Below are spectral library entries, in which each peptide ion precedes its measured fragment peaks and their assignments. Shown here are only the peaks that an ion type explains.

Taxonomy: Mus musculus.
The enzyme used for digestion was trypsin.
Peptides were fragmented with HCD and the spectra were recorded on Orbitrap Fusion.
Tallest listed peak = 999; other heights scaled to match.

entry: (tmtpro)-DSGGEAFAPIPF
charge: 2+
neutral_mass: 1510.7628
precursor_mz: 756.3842
     Mass intensity annotation
  102.055        59     Imm-E
  120.081       522     Imm-F
  263.140       999        y2
  305.215        59 whole tag
  316.167        50 internal-FAP
  420.243        72        b1
  507.274        53        b2
  750.362       293        b5
  793.404        47        a6
  821.399       497        b6
  940.468        87        a7
  968.468       343        b7
 1039.505       409        b8
 1136.559        63        b9
 1249.644        67       b10
$$$$
How sure: 99%

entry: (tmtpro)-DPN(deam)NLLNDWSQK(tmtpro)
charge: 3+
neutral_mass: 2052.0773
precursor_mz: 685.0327
     Mass intensity annotation
  101.071       103     Imm-Q
  159.092       424     Imm-W
  305.216       246 whole tag
  327.132       110 internal-PN(deam)N
  420.244       485        b1
  451.322       999        y1
  562.357        88    y2-NH3
  579.381       193        y2
  632.325       225        b3
  666.413       520        y3
  746.367       897        b4
  831.458       135        a5
  859.451       423        b5
  972.539       188        b6
 1081.569        94        y6
 1201.606       191        b8
$$$$
How sure: 90%

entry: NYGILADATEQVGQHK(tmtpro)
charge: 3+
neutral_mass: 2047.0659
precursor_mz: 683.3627
     Mass intensity annotation
  110.071        79     Imm-H
  136.076       282     Imm-Y
  143.118        74 internal-GI-CO
  171.113        77 internal-GI
  185.129        59 internal-LA
  231.098        46 internal-TE
  250.119       650        a2
  258.109        84 internal-EQ
  261.088       207    b2-NH3
  278.114       999        b2
  284.198        69 internal-GIL
  294.695        59    y2(2+)
  300.156       106 internal-LAD
  305.216        86 whole tag
  318.110       131    b3-NH3
  335.136       824        b3
  341.147        50 internal-TEQ-H2O
  359.156        57 internal-TEQ
  371.193        53 internal-LADA
  387.234        99    y4(2+)
  420.224        54        a4
  431.194        53    b4-NH3
  436.769        78    y5(2+)
  448.221        83        b4
  451.322       530        y1
  492.287       105 y6-NH3(2+)
  565.322        97    y7(2+)
  588.381       466        y2
  615.845       148    y8(2+)
  651.362       213    y9(2+)
  699.416        68    y3-NH3
  708.877       211   y10(2+)
  744.398       197   y11(2+)
  773.462       538        y4
  800.938       261   y12(2+)
  872.529       249        y5
  885.990        63   y14(2+)
  983.560        86    y6-NH3
 1000.587        90        y6
 1129.630        80        y7
 1230.681        57        y8
$$$$
How sure: 99%

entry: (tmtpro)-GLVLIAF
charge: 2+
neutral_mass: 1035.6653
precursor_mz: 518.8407
     Mass intensity annotation
  120.081       111     Imm-F
  157.134        36 internal-IA-CO
  166.087       259        y1
  185.129        31 internal-IA
  199.181        22 internal-LI-CO
  227.176        15 internal-LI
  237.124       123        y2
  362.238        69        b1
  447.327        46        a2
  475.322       312        b2
  546.396        79        a3
  574.391       999        b3
  659.480        66        a4
  687.474       989        b4
  772.563        15        a5
  800.558        70        b5
  871.598        13        b6
$$$$
How sure: 99%